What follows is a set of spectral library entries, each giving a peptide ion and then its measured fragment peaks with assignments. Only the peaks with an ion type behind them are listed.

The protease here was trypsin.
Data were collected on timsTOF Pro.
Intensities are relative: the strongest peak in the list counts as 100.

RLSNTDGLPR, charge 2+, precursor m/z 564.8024
pico 556.2916 intens. 100 = parent-NH3++,
pico 442.2712 intens. 76 = y4,
pico 687.3378 intens. 56 = b6,
pico 859.4131 intens. 43 = y8,
pico 744.3491 intens. 29 = b7,
pico 857.4384 intens. 23 = b8,
pico 555.7990 intens. 19 = parent-H2O++,
pico 772.3950 intens. 19 = y7,
pico 972.4877 intens. 18 = y9,
pico 670.3080 intens. 14 = b6-NH3,
pico 471.2557 intens. 13 = b4,
pico 272.1649 intens. 10 = y2,
pico 839.4257 intens. 10 = b8-H2O,
pico 385.2495 intens. 10 = y3,
pico 255.1422 intens. 9 = y2-NH3,
pico 557.3126 intens. 9 = y5,
pico 842.4069 intens. 8 = y8-NH3
Confidence: 99%